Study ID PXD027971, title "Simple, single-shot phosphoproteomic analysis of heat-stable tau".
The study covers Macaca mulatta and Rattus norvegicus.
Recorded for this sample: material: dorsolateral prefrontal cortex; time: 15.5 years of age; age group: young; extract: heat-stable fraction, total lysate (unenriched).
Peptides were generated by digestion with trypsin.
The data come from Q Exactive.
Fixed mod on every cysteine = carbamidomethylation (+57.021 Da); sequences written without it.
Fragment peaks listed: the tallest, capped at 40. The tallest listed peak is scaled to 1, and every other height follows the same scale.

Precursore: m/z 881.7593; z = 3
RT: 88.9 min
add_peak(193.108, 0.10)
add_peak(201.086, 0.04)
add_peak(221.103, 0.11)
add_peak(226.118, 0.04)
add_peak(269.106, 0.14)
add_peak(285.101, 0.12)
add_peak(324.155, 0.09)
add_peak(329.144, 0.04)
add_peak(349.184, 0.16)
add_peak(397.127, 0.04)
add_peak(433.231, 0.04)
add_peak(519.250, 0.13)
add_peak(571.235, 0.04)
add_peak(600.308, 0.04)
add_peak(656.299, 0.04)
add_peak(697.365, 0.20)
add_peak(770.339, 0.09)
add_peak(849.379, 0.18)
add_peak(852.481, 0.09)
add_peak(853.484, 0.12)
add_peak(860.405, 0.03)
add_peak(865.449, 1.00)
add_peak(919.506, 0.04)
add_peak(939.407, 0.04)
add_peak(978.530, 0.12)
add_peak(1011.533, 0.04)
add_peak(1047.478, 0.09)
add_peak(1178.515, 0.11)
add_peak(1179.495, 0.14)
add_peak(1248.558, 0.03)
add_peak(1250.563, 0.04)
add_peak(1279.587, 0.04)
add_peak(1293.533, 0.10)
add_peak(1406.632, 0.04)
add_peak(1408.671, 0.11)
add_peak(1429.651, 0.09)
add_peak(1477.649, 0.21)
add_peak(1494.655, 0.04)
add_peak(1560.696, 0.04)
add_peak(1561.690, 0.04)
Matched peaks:
- y8, 865.449
- y6, 697.365
- b11-H2O, 849.379
- y6 2+, 349.184
- y9, 978.530
- int(PPE), 324.155
- b10, 770.339
- y5, 600.308
- b3, 329.144
- b8, 656.299
- b15, 1279.587
- b2, 201.086
- y8 2+, 433.231
Putative peptide: EAQAGAGAGGPPESVEGEALPAPPEAQR
Probability: 90%
Other candidates: nothing close
Formula: C111H175N33O42
Monoisotopic mass: 2642.2572 Da
Matched intensity: 49%
Backbone bonds with an ion: 9 of 27
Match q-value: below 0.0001
Source protein: Zinc finger and SCAN domain containing 18 (ZSCAN18, F7B3F1)
Protein positions: 577-604
Species: Macaca mulatta
Precursor neutral mass: 2642.256 Da
Residues whose order the peaks leave open: E1-A2, A4-A8, P11-V15, E16-A19, P21-A22, P24-R28